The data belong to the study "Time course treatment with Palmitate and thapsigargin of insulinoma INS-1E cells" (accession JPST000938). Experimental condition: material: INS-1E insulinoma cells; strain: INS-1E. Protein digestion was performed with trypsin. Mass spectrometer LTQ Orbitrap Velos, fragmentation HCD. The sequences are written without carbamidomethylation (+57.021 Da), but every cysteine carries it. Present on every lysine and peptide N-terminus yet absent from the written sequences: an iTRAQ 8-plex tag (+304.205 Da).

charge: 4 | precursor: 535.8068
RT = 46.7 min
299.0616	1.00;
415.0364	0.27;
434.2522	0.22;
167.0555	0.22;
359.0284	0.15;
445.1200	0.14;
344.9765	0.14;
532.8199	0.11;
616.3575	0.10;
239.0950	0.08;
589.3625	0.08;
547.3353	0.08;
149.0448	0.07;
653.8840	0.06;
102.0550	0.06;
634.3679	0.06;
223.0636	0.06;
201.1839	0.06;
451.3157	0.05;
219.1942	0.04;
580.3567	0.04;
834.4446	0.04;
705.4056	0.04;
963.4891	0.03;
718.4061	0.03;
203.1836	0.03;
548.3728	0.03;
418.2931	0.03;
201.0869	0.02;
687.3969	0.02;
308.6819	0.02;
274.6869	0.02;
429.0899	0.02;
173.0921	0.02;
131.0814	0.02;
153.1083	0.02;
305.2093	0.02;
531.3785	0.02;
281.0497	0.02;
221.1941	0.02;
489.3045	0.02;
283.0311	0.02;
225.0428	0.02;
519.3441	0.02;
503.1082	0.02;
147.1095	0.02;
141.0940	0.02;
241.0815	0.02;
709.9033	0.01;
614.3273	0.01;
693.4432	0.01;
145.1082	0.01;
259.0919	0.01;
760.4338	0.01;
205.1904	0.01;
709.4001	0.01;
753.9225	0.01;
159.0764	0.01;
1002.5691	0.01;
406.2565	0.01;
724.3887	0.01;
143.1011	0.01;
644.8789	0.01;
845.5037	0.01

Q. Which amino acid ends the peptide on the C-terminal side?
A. That is lysine (K).

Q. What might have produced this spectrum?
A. ELSAEELSQRLEK
Confidence: 99%

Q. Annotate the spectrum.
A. imm(E) (102.0550) | intact tag (305.2093) | a(1) (406.2565) | b(1) (434.2522) | y(1) (451.3157) | y(5)^2 (489.3045) | a(2) (519.3441) | y(6)^2 (532.8199) | b(2) (547.3353) | y(2) (580.3567) | y(7)^2 (589.3625) | b(3)-H2O (616.3575) | b(3) (634.3679) | y(8)-H2O^2 (644.8789) | y(8)^2 (653.8840) | b(4)-H2O (687.3969) | y(3) (693.4432) | b(4) (705.4056) | y(9)-H2O^2 (709.4001) | y(9)-H2O^2 iso1 (709.9033) | y(9)^2 (718.4061) | b(10)^2 (724.3887) | y(10)^2 (753.9225) | b(5) (834.4446) | b(6) (963.4891)

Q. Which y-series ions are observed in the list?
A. y1, y2, y3, y5, y6, y7, y8, y9 and y10.